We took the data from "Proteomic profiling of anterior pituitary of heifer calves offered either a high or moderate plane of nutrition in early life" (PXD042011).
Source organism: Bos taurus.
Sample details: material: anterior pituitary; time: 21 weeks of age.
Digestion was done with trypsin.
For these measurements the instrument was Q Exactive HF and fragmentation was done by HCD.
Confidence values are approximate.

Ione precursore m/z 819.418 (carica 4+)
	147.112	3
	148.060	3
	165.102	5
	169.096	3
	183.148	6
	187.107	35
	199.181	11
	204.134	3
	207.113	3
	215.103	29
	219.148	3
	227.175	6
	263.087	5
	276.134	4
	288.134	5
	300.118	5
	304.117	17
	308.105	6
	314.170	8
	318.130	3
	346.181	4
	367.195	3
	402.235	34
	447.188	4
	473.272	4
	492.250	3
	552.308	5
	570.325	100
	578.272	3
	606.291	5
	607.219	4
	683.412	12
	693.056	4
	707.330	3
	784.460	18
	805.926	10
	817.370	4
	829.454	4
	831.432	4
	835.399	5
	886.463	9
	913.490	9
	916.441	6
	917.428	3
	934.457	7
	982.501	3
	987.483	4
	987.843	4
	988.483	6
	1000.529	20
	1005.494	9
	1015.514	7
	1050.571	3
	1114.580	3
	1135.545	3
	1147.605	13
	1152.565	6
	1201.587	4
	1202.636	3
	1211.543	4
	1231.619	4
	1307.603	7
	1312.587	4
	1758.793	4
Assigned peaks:
147.112  y1
187.107  a2
215.103  b2
314.170  b3
805.926  y15^2
829.454  y7
886.463  y8
987.843  y27^3
988.483  b8
1015.514  y9
1114.580  y10
1231.619  b11
Peptide call: DVVFNYLHATAFQGTPLAQSVEGPSENVRK
Chance of being right: 0.90
Modifications: none
Explained intensity: 22%
Bonds covered: 10 of 29
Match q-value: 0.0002
Taxon: Bos taurus
Residues whose order the peaks leave open: D1-V2, F4-H8, A9-A11, F12-T15, P16-S20, P24-R29
Probably co-isolated: YSIQNTQVAFC(cam)FSETIPAPTGK (3+), giving y2 204.134, y4 402.235, y5 473.272, y6 570.325, b6 707.330, y8 784.460, b8 934.457, y10 1000.529, b9 1005.494, b10 1152.565